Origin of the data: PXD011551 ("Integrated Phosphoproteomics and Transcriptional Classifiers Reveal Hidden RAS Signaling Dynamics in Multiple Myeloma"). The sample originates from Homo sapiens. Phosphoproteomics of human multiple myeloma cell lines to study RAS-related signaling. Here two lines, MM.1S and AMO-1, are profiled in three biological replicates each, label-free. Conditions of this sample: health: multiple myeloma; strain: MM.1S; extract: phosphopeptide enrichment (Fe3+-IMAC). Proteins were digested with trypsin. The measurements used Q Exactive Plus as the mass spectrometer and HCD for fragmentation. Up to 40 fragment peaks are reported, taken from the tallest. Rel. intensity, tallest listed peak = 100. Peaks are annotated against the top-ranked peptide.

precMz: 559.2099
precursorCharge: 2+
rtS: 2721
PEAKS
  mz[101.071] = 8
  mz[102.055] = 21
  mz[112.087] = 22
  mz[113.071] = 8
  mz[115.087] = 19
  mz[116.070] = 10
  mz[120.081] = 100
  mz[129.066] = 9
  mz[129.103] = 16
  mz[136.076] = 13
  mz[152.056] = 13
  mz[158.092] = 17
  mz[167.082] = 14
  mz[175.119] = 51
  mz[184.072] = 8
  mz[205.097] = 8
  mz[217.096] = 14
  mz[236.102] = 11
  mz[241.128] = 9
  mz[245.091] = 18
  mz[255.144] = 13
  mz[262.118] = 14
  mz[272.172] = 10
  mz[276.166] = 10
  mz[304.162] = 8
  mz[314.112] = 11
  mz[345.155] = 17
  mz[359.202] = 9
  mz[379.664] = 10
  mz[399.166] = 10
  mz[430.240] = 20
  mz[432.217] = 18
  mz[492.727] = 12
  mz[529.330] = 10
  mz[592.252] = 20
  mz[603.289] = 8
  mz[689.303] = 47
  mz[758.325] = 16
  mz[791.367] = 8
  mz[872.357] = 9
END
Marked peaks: 175.12 (y1 +R) | 304.16 (y2 +E) | 432.22 (y3 +Q) | 592.25 (y4 +C[Carbamidomethyl]) | 689.30 (y5 +P) | 345.16 (y5++) | 262.12 (b2 +FN) | 158.09 (y1-NH3) | 758.33 (y6-H3PO4) | 379.66 (y6-H3PO4++) | 245.09 (b2-NH3) | 101.07 (imm Q) | 102.06 (imm E) | 112.09 (imm R-NH3) | 120.08 (imm F)
Rank 1: FNS[Phospho]PC[Carbamidomethyl]QER
P(correct): 0.99
Modified residues: phosphorylation on S3 and carbamidomethylation on C5; Elemental formula: C42H65N14O18PS; Mass error: -0.6 ppm; Share of listed intensity explained: 58%; Bonds covered: 6 of 7; Measured neutral mass: 1116.405 Da